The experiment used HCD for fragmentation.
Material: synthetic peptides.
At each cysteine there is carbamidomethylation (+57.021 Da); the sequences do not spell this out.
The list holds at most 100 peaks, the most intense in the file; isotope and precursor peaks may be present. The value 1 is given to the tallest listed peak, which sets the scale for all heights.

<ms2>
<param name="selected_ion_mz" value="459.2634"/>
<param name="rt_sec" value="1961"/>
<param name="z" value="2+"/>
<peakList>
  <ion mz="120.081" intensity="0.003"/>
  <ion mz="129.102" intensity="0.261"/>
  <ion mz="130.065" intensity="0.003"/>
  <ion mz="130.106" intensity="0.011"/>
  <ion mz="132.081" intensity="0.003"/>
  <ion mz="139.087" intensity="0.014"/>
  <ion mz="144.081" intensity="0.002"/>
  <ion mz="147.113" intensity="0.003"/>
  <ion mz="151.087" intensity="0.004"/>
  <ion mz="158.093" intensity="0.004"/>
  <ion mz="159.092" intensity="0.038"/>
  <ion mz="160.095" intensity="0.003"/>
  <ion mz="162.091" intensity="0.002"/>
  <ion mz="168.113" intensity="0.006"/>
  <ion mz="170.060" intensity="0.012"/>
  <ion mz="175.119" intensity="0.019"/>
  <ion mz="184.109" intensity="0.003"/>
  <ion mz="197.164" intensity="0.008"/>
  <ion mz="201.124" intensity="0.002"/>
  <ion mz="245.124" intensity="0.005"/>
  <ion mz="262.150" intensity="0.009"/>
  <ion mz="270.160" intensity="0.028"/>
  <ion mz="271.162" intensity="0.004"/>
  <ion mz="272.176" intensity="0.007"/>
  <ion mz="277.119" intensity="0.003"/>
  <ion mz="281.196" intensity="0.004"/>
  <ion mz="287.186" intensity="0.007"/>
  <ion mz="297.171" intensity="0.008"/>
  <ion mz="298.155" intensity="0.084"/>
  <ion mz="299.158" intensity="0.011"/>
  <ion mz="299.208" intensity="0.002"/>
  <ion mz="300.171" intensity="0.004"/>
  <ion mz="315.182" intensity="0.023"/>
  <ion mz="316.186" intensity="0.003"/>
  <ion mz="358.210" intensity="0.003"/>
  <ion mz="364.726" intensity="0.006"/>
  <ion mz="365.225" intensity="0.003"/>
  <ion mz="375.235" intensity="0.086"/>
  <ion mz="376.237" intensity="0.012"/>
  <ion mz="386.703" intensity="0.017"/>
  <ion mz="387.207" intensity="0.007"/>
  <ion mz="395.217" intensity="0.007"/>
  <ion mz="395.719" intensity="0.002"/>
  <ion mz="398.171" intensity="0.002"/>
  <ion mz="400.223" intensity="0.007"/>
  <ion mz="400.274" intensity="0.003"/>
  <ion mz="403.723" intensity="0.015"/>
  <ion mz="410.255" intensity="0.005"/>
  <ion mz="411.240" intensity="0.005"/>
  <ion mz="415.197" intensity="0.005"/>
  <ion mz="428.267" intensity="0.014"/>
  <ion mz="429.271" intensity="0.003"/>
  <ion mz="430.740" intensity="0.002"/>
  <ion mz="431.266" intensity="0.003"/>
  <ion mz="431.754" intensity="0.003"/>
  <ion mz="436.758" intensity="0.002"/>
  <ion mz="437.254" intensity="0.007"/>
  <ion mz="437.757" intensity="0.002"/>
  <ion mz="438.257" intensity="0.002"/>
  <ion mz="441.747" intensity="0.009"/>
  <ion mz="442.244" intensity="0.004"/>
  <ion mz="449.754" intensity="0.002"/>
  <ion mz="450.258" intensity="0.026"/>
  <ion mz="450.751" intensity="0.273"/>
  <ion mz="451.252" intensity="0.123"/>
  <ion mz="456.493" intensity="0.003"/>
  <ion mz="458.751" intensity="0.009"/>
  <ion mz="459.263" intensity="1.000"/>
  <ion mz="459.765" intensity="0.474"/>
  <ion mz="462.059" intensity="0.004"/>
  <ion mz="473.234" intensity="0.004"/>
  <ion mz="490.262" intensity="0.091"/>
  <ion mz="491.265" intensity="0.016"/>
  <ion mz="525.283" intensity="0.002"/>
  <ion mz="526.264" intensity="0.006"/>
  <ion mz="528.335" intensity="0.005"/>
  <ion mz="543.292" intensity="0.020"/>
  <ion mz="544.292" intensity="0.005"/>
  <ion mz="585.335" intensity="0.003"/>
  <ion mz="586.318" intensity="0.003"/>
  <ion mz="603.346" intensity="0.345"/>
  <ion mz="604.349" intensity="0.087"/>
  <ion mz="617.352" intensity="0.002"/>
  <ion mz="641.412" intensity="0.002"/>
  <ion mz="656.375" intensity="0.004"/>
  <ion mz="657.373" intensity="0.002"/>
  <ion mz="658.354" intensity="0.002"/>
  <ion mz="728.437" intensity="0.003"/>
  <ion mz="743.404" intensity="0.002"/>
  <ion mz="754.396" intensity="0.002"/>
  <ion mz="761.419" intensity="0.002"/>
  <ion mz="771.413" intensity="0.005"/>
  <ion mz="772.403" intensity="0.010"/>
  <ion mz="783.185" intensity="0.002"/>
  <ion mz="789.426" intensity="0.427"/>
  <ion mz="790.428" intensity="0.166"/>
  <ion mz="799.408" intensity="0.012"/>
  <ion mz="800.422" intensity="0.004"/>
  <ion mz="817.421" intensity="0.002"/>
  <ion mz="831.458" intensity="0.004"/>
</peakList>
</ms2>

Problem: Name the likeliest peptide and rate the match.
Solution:
- KWLDLSR 99%

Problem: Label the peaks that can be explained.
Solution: y(1)-NH3 158.093; imm(W) 159.092; imm(W) isotope 160.095; y(1) 175.119; LS internal 201.124; y(2)-NH3 245.124; y(2) 262.150; WL-CO internal 272.176; a(2) 287.186; b(2)-H2O 297.171; b(2)-NH3 298.155; b(2)-NH3 isotope 299.158; WL internal 300.171; b(2) 315.182; b(2) isotope 316.186; y(3)-NH3 358.210; y(3) 375.235; y(3) isotope 376.237; y(6)-NH3++ 386.703; y(6)-NH3++ isotope 387.207; y(6)++ 395.217; y(6)++ isotope 395.719; a(3) 400.274; b(3)-H2O 410.255; b(3)-NH3 411.240; WLD internal 415.197; b(3) 428.267; b(3) isotope 429.271; parent-H2O++ 450.258; parent-NH3++ 450.751; parent-NH3++ isotope 451.252; parent++ 459.263; parent++ isotope 459.765; y(4)-NH3 473.234; y(4) 490.262; y(4) isotope 491.265; b(4)-H2O 525.283; b(4)-NH3 526.264; b(4) 543.292; b(4) isotope 544.292; y(5)-H2O 585.335; y(5)-NH3 586.318; y(5) 603.346; y(5) isotope 604.349; b(5) 656.375; b(5) isotope 657.373; b(6) 743.404; y(6)-H2O 771.413; y(6)-NH3 772.403; y(6) 789.426; y(6) isotope 790.428

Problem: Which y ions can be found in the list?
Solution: y1, y2, y3, y4, y5 and y6.